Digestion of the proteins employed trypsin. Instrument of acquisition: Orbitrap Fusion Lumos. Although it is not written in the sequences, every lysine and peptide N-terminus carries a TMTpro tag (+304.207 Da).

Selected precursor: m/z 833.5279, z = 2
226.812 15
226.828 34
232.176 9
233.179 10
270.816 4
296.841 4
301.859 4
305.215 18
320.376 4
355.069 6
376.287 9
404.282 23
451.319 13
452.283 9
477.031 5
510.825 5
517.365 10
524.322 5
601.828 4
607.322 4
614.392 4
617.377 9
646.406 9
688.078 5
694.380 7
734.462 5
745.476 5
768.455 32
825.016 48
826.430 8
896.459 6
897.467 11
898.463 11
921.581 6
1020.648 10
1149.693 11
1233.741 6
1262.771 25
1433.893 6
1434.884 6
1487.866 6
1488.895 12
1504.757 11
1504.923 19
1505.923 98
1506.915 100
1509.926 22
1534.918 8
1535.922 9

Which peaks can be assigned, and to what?
451.319 (y1 +K) | 921.581 (y5) | 1020.648 (y6 +V) | 510.825 (y6^2) | 1149.693 (y7 +E) | 1262.771 (y8 +L) | 404.282 (b1 +V) | 517.365 (b2 +L) | 646.406 (b3 +E) | 745.476 (b4 +V) | 452.283 (y5-H2O^2) | 376.287 (a1) | 825.016 (precursor-NH3^2) | 305.215 (cleaved tag)

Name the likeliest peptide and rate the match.
VLEVSNLRK (prob. 0.99)

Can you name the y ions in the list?
y1, y5, y6, y7 and y8.

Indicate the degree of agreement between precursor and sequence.
Calc. m/z 833.5290, error -1.3 ppm.

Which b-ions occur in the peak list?
b1, b2, b3 and b4.